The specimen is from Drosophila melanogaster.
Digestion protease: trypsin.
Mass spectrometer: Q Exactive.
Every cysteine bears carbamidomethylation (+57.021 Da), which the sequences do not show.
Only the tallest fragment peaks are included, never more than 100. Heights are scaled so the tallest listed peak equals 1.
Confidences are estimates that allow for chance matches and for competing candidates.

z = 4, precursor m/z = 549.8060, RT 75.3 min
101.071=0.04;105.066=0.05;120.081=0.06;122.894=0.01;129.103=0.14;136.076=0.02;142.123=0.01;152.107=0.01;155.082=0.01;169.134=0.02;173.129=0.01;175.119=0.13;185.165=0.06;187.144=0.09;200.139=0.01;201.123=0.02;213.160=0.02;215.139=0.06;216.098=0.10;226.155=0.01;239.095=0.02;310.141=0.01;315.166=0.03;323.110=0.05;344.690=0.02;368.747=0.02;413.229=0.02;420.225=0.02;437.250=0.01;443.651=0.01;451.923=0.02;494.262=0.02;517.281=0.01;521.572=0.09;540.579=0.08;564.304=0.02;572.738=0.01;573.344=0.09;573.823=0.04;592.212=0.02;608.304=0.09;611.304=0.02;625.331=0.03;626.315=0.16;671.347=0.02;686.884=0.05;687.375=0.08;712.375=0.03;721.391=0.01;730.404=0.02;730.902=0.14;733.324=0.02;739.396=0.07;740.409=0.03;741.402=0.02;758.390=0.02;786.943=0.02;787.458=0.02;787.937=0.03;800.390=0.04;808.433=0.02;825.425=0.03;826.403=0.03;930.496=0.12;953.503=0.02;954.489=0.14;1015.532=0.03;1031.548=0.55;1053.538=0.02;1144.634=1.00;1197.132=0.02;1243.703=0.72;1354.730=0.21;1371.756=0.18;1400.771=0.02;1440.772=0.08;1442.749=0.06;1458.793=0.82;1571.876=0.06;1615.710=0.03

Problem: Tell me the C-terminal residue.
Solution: Arginine, written R.

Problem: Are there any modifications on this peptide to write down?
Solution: No, nothing to report.

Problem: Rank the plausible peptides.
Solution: KPPNSTISQVLTIEDELRR, probability 99%

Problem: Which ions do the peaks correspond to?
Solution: immonium Q at 101.071 | b2-NH3++ at 105.066 | int(IS-CO) at 173.129 | y1 at 175.119 | int(VL-CO) at 185.165 | int(TI-CO) at 187.144 | int(IS) at 201.123 | int(VL) at 213.160 | int(TI) at 215.139 | int(SQ) at 216.098 | b2 at 226.155 | int(SQV) at 315.166 | y5++ at 344.690 | b8++ at 413.229 | b4-NH3 at 420.225 | b4 at 437.250 | y9-NH3++ at 564.304 | y4 at 573.344 | b6-NH3 at 608.304 | b6 at 625.331 | y5-NH3 at 671.347 | b7-NH3 at 721.391 | y6-NH3 at 800.390 | y7 at 930.496 | b9 at 953.503 | y8 at 1031.548 | y9 at 1144.634 | y10 at 1243.703 | y11-NH3 at 1354.730 | y11 at 1371.756 | y12-H2O at 1440.772 | y12 at 1458.793 | y13 at 1571.876

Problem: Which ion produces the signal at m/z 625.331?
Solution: What appears at m/z 625.331 is b6, namely the first 6 residues (KPPNST), charge 1+.